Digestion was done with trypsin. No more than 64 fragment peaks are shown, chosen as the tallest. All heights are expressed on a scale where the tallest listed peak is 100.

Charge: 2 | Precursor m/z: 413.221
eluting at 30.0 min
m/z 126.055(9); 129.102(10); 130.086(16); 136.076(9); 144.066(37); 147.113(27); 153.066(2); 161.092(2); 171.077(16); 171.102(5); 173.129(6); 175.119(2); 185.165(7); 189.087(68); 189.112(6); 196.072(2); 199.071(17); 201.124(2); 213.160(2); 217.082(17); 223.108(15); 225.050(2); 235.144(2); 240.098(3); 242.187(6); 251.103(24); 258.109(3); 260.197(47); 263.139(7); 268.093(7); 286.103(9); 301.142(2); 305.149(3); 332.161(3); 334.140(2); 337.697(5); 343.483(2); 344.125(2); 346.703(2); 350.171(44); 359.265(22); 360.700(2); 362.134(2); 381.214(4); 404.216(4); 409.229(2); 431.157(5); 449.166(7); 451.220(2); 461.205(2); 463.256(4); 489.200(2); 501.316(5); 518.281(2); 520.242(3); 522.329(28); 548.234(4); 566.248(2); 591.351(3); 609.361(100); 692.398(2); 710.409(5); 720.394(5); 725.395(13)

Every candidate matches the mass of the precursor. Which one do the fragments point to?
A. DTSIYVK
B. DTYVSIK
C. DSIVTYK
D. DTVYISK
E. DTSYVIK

Which one? E, DTSYVIK.

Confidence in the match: very high
Assignments: [(147.11, "y1 +K"), (260.20, "y2 +I"), (359.27, "y3 +V"), (522.33, "y4 +Y"), (609.36, "y5 +S"), (710.41, "y6 +T"), (217.08, "b2 +DT"), (566.25, "b5 +SYV"), (129.10, "y1-H2O"), (130.09, "y1-NH3"), (242.19, "y2-H2O"), (591.35, "y5-H2O"), (692.40, "y6-H2O"), (346.70, "y6-H2O++"), (199.07, "b2-H2O"), (286.10, "b3-H2O"), (449.17, "b4-H2O"), (548.23, "b5-H2O"), (189.09, "a2"), (404.22, "p-H2O++"), (185.17, "int VI-CO"), (213.16, "int VI"), (223.11, "int SY-CO"), (235.14, "int YV-CO"), (251.10, "int SY"), (263.14, "int YV"), (332.16, "int SYV-H2O"), (350.17, "int SYV"), (451.22, "int TSYV"), (463.26, "int SYVI"), (136.08, "Imm-Y")]